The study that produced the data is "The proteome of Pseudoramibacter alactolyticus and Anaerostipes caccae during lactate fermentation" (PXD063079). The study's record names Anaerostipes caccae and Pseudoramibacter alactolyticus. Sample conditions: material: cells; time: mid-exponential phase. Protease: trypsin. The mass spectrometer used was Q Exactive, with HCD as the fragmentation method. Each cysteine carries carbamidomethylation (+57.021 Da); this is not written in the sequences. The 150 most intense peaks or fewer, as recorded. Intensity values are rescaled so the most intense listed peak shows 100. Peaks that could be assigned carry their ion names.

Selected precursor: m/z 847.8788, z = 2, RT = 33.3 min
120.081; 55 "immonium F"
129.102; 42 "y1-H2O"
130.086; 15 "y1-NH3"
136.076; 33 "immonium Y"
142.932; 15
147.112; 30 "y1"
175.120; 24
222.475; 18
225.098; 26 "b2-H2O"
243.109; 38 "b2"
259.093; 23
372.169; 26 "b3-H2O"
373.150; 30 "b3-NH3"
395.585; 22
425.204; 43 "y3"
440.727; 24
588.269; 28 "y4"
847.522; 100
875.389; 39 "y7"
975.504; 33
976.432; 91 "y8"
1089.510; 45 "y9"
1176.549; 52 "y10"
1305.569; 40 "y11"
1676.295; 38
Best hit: QNFESITSEAYYDK
Estimated confidence: 99%
Mods: none; Molecular formula: C75H107N17O28; Theoretical neutral mass: 1693.7471 Da; Precursor mass error: -2.4 ppm; Explained intensity: 68%; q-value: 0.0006; From protein: Radical SAM domain protein (HMP0721_1723, E6MI18); Residues: 253-266; Neutral mass: 1693.743 Da; Stretches of unproven order: Q1-N2, S8-A10, Y12-D13